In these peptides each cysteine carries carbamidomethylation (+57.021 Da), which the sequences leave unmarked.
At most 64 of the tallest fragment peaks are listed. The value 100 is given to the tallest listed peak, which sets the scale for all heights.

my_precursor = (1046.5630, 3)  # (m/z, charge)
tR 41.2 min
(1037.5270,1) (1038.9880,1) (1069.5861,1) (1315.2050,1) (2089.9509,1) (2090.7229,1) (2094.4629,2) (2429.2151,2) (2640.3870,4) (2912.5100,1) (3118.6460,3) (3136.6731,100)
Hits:
  LLGNVLVCVLAHHFGKEFTPPVQAAYQK as its M+1 isotope 25%
  LLGN(+0.98)VLVCVLAHHFGKEFTPPVQAAYQK 5%
Observed mass: 3136.667 Da (M+1 peak)
Interpreted peaks for the first candidate: 2640.39 (y23); 3136.67 (precursor)

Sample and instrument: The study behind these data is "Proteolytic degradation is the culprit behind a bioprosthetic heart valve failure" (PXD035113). The biological material was derived from Homo sapiens. The digestion used trypsin. Which instrument? maXis.